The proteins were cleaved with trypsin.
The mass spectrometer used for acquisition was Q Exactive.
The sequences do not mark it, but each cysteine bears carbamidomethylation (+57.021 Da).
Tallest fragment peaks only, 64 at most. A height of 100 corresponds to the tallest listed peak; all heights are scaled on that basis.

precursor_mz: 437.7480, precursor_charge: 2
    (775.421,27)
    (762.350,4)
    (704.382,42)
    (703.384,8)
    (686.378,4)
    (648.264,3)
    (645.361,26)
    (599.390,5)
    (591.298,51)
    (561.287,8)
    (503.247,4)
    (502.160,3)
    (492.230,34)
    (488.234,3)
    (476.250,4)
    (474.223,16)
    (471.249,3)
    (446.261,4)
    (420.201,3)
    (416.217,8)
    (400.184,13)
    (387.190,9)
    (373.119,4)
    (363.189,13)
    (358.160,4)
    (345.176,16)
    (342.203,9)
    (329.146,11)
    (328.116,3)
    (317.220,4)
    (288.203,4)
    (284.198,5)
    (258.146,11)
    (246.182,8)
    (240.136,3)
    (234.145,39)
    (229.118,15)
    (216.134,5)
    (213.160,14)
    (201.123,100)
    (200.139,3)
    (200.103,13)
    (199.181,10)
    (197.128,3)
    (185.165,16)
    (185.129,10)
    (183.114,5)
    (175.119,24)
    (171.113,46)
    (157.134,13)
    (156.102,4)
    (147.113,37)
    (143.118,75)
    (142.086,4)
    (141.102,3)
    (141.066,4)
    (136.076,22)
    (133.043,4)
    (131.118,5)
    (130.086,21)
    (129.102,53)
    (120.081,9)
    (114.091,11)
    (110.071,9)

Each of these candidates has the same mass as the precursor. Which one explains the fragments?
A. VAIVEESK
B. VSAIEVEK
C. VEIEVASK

A (VAIVEESK). Match counts for b and y ions: 9 for A, 3 for B and 6 for C.

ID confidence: very high
Marked peaks:
  129.102 y1-H2O
  130.086 y1-NH3
  143.118 a2
  147.113 y1
  157.134 internal AI-CO
  171.113 b2
  185.129 internal AI
  185.165 internal IV-CO
  201.123 internal VE-CO
  213.160 internal IV
  216.134 y2-H2O
  229.118 internal VE
  234.145 y2
  284.198 b3
  342.203 internal IVE
  345.176 y3-H2O
  358.160 internal VEE
  363.189 y3
  471.249 internal IVEE
  474.223 y4-H2O
  492.230 y4
  591.298 y5
  686.378 y6-H2O
  704.382 y6
  775.421 y7